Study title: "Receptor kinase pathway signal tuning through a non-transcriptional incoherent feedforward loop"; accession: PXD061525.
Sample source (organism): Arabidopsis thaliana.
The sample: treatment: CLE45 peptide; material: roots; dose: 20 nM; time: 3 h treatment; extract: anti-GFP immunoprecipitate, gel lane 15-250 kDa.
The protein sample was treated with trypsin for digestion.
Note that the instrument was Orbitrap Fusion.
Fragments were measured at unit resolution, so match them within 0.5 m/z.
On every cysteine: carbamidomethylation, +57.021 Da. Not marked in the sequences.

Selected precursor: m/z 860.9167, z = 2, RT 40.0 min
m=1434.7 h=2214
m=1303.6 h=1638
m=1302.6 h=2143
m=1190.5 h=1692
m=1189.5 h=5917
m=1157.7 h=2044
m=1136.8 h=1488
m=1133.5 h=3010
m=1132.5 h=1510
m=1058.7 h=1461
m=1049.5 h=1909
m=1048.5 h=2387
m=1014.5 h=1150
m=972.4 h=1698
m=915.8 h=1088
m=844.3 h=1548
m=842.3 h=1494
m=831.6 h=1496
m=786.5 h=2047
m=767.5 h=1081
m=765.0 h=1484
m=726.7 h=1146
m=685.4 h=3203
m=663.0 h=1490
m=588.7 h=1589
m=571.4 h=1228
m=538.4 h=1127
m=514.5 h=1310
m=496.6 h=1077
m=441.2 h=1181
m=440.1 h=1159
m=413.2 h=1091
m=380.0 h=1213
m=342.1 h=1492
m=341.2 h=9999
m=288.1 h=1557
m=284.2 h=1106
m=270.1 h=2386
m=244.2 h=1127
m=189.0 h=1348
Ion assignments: 685.4 -> y6 | 786.5 -> y7 | 972.4 -> y9 | 1132.5 -> y10 | 1189.5 -> y11 | 1302.6 -> y12 | 189.0 -> b2 | 288.1 -> b3 | 1133.5 -> b11 | 270.1 -> b3-H2O | 571.4 -> b6-H2O or y5-NH3 | 1190.5 -> y11 13C | 1303.6 -> y12 13C
Putative peptide: TSVMLGCGETPDQVVK
Conf.: 99%
Mods: only the fixed ones
Explained intensity: 38%
Bond coverage: 9 of 15
Observed mass: 1719.819 Da